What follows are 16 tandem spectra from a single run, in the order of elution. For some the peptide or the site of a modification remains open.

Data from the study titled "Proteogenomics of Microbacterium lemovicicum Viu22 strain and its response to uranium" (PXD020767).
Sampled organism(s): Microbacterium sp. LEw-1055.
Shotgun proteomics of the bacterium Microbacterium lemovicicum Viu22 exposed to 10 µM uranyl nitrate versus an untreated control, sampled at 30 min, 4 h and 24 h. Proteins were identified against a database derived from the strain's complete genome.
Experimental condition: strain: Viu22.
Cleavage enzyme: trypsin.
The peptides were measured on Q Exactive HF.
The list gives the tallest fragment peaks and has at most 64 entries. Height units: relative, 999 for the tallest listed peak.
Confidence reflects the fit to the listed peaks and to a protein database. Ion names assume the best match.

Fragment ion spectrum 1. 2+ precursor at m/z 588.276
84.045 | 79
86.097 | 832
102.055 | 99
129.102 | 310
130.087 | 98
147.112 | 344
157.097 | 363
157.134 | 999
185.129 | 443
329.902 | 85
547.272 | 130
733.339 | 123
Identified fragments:
imm. E-H2O: 84.045
imm. L/I: 86.097
imm. E: 102.055
y1-H2O: 129.102
y1-NH3: 130.087
y1: 147.112
a2: 157.134
b2: 185.129
y5: 547.272
y7: 733.339
Ranking:
1. ALEEADGDVEK [strong, 90%]
Share of listed intensity explained: 89% | Precursor neutral mass: 1174.537 Da

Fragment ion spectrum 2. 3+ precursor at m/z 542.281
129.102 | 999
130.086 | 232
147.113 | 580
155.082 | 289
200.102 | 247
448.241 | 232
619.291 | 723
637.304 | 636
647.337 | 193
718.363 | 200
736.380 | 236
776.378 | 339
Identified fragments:
y1-H2O: 129.102
y1-NH3: 130.086
y1: 147.113
int. AQ: 200.102
y4: 448.241
b5-H2O: 619.291
b5: 637.304
y6: 647.337
b6-H2O: 718.363
b6: 736.380
y7: 776.378
Ranking:
1. EHRVDVLEAQATEK [strong, 90%]
Share of listed intensity explained: 94% | Precursor neutral mass: 1623.821 Da

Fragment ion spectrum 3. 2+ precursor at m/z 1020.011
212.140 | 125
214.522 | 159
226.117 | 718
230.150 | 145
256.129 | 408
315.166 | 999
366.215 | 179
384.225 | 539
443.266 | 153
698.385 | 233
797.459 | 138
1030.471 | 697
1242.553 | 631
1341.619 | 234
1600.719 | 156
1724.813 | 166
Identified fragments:
int. TK-H2O: 212.140
int. PQ: 226.117
int. TK: 230.150
b3-H2O: 256.129
y3: 315.166
int. PGTK: 384.225
y4: 443.266
y7: 698.385
y8: 797.459
b10: 1030.471
b12: 1242.553
b13: 1341.619
b17: 1724.813
Ranking:
1. TTADADARIDPDVPGTKPQA [strong, 90%]
Share of listed intensity explained: 91% | Precursor neutral mass: 2038.007 Da

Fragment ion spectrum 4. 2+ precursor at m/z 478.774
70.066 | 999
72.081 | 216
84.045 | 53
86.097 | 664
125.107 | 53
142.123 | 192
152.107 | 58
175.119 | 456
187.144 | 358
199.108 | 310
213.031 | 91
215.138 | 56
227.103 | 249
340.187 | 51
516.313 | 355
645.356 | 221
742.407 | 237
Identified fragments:
imm. P: 70.066
imm. E-H2O: 84.045
imm. L/I: 86.097
y1: 175.119
a2: 187.144
int. TP: 199.108
b2: 215.138
int. PE: 227.103
int. PEL: 340.187
y4: 516.313
y5: 645.356
y6: 742.407
Ranking:
1. LTPELIDR [very strong, 99%]
Share of listed intensity explained: 87% | Precursor neutral mass: 955.533 Da

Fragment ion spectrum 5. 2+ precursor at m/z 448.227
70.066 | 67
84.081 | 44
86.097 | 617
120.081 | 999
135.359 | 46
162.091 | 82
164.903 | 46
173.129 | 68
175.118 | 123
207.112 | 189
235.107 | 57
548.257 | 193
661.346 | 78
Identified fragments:
imm. L/I: 86.097
imm. F: 120.081
y1: 175.118
a2: 207.112
b2: 235.107
y5: 548.257
y6: 661.346
Ranking:
1. FSLGMGQR [strong, 90%]
Share of listed intensity explained: 86% | Precursor neutral mass: 894.439 Da

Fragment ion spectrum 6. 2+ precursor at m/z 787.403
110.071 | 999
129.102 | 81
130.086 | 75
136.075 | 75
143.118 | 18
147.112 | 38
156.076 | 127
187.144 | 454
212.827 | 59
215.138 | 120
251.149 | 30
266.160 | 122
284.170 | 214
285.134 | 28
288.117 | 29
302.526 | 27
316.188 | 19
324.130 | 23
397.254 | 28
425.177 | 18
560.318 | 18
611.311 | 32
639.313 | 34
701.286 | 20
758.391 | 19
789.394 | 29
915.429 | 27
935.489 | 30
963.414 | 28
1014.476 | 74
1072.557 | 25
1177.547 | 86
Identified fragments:
imm. H: 110.071
y1-H2O: 129.102
y1-NH3: 130.086
imm. Y: 136.075
y1: 147.112
a2: 187.144
b2: 215.138
int. LH: 251.149
y2-H2O: 266.160
y2: 284.170
int. HF: 285.134
int. TGE: 288.117
b3: 316.188
int. GEH: 324.130
y3: 397.254
int. TGEH: 425.177
y4: 560.318
a6: 611.311
b6: 639.313
b8: 915.429
y7: 935.489
b9: 1014.476
y8: 1072.557
b10: 1177.547
Ranking:
1. TLTGEHFEVYLHK [very strong, 99%]
Share of listed intensity explained: 89% | Precursor neutral mass: 1572.791 Da

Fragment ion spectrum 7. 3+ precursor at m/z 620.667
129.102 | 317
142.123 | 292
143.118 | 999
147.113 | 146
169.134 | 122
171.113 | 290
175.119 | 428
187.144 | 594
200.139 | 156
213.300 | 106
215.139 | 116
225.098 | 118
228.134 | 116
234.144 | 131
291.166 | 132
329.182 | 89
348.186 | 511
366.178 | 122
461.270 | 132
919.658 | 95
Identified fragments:
y1-H2O: 129.102
y1: 147.113
a2: 187.144
b2: 215.139
int. LGG: 228.134
y2: 234.144
y3: 291.166
y4: 348.186
y5: 461.270
Ranking:
1. LTENPERPYTVVLGGSK [strong, 90%]
Share of listed intensity explained: 44% | Precursor neutral mass: 1858.979 Da

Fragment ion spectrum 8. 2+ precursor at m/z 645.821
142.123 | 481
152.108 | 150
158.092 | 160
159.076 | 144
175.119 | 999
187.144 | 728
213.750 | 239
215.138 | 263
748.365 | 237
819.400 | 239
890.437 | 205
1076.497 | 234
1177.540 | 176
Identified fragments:
y1-NH3: 158.092
int. TG: 159.076
y1: 175.119
a2: 187.144
b2: 215.138
y6: 748.365
y7: 819.400
y8: 890.437
y10: 1076.497
y11: 1177.540
Ranking:
1. ITGEAAMEVVDR [very strong, 99%]
Share of listed intensity explained: 80% | Precursor neutral mass: 1289.627 Da

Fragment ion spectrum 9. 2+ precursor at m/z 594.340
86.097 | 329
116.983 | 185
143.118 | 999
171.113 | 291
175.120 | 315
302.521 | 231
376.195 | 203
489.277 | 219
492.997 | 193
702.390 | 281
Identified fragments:
imm. L/I: 86.097
a2: 143.118
b2: 171.113
y1: 175.120
y4: 376.195
y5: 489.277
y7: 702.390
Ranking:
1. AVTTLNVLSGGR [strong, 90%]
Share of listed intensity explained: 81% | Precursor neutral mass: 1186.665 Da

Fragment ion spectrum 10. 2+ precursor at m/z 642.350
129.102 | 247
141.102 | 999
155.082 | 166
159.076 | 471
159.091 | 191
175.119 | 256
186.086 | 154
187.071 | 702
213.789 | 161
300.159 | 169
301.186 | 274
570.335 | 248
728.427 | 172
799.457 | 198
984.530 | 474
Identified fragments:
y1-H2O: 129.102
int. GP: 155.082
a2: 159.076
int. AN: 186.086
b2: 187.071
b3: 300.159
y3: 301.186
y8: 728.427
y9: 799.457
y11: 984.530
Ranking:
1. DALANASALGVGPK [strong, 90%]
Share of listed intensity explained: 62% | Precursor neutral mass: 1282.685 Da

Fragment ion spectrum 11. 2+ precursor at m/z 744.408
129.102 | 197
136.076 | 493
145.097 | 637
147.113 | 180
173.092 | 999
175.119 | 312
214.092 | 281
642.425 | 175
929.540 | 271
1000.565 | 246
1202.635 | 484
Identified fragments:
a2: 145.097
b2: 173.092
y1: 175.119
y5: 642.425
y8: 929.540
y9: 1000.565
y11: 1202.635
Ranking:
1. TALSDAATDLQLIR [strong, 90%]
Share of listed intensity explained: 73% | Precursor neutral mass: 1486.801 Da

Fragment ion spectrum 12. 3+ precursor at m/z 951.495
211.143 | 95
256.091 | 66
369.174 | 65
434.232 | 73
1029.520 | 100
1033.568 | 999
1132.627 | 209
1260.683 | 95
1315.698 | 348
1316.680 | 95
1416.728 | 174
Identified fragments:
int. PL: 211.143
y4: 434.232
b11: 1029.520
y9: 1033.568
y10: 1132.627
y11: 1260.683
Ranking:
1. SSAGTKPATVETGYEIQVPLFLETGTR [weak, 60%]
Precursor neutral mass: 2851.463 Da

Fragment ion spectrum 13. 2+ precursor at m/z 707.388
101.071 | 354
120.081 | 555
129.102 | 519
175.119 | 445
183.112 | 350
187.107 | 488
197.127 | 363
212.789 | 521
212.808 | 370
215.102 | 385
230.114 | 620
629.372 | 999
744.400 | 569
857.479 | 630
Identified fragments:
imm. Q: 101.071
y1: 175.119
a2: 187.107
b2: 215.102
int. TQ: 230.114
y6: 629.372
y7: 744.400
y8: 857.479
Ranking:
1. DVTQLLDQAAALR [strong, 90%]
Share of listed intensity explained: 63% | Precursor neutral mass: 1412.761 Da

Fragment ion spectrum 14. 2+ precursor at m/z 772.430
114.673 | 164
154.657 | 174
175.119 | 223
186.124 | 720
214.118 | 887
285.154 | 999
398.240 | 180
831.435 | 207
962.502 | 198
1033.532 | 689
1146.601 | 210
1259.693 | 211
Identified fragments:
y1: 175.119
a2: 186.124
b2: 214.118
b3: 285.154
b4: 398.240
y8: 962.502
y9: 1033.532
y10: 1146.601
y11: 1259.693
Ranking:
1. NVALLAMEIATLER [strong, 90%]
Share of listed intensity explained: 89% | Precursor neutral mass: 1542.845 Da

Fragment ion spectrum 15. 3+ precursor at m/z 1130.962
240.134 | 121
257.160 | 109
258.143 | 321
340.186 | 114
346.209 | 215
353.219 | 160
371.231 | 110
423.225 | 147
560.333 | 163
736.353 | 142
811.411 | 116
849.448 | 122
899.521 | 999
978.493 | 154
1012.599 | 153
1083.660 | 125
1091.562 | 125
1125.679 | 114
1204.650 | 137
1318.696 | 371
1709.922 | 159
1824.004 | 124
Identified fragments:
y2-H2O: 257.160
y2-NH3: 258.143
int. LPE: 340.186
y3: 346.209
y5: 560.333
b7: 736.353
b8: 849.448
y8: 899.521
b9: 978.493
y9: 1012.599
b10: 1091.562
y10: 1125.679
b11: 1204.650
b13: 1318.696
y16: 1709.922
Ranking:
1. LIADGEHLELLGGHLIGPDVSELLPELTLAQK [strong, 90%]
Share of listed intensity explained: 79% | Precursor neutral mass: 3389.864 Da

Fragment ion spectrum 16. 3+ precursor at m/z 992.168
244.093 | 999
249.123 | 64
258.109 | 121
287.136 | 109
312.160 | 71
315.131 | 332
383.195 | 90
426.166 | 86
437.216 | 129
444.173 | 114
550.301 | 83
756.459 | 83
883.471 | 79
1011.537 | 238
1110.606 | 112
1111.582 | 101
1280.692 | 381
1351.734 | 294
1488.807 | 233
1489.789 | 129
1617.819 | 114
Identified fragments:
b3: 244.093
int. GAE: 258.109
a4: 287.136
b4: 315.131
b5-H2O: 426.166
y3: 437.216
b5: 444.173
y4: 550.301
y7: 883.471
y8: 1011.537
y9: 1110.606
y11: 1280.692
y12: 1351.734
y13: 1488.807
y14: 1617.819
Ranking:
1. DAGAELSAVEAETLEHAGLVQYAVIFDR [strong, 90%]
Share of listed intensity explained: 86% | Precursor neutral mass: 2973.482 Da